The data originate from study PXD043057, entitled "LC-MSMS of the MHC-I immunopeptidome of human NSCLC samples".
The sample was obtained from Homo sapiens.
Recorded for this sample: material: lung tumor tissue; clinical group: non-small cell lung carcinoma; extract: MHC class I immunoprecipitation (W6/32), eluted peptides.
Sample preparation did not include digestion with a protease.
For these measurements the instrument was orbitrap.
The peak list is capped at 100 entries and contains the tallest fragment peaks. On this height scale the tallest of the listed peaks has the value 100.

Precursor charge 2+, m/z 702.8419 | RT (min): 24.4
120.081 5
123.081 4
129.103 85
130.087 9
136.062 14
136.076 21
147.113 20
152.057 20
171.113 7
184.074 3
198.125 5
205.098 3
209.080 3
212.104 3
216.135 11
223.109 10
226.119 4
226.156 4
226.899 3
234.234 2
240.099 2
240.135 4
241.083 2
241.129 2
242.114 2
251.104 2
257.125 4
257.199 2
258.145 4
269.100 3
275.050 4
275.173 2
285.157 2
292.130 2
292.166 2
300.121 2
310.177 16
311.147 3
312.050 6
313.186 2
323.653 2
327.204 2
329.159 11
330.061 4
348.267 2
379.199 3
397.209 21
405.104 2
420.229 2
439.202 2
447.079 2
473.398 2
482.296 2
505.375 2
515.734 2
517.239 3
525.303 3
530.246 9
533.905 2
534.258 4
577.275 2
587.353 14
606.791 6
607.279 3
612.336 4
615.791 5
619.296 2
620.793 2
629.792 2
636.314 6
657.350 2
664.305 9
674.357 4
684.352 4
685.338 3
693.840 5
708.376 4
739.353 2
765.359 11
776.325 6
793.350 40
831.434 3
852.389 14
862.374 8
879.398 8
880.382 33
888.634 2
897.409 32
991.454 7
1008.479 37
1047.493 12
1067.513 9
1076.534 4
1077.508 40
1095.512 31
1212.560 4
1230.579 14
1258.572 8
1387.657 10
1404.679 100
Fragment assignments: 120.08 [immonium F]; 129.10 [y1-H2O]; 130.09 [y1-NH3]; 136.08 [immonium Y]; 147.11 [y1]; 198.13 [SK-H2O internal]; 216.14 [SK internal]; 223.11 [SY-CO internal]; 251.10 [SY internal]; 292.17 [y2-H2O]; 310.18 [y2]; 311.15 [b3-H2O]; 323.65 [b6-H2O²⁺]; 329.16 [b3]; 379.20 [y3-H2O]; 397.21 [y3]; 517.24 [b5]; 525.30 [y4]; 612.34 [y5]; 615.79 [y11-H2O²⁺]; 620.79 [b11-H2O²⁺]; 629.79 [b11²⁺]; 636.31 [a6]; 664.31 [b6]; 693.84 [precursor-H2O²⁺]; 765.36 [a7]; 776.33 [b7-NH3]; 793.35 [b7]; 852.39 [a8]; 862.37 [b8-H2O]; 880.38 [b8]; 991.45 [b9-NH3]; 1008.48 [b9]; 1067.51 [a10]; 1076.53 [y9]; 1077.51 [b10-H2O]; 1095.51 [b10]; 1230.58 [y11-H2O]; 1258.57 [b11]; 1404.68 [precursor]
Proposed peptide: RGDSTFESKSYK
Match confidence: 99%
Elemental formula: C60H93N17O22 | Explained intensity: 70% | Backbone bonds with an ion: 8 of 11 | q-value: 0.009 | From protein: Fibrinogen alpha chain (FGA, P02671) | Order taken from the database: R1-D3, S4-T5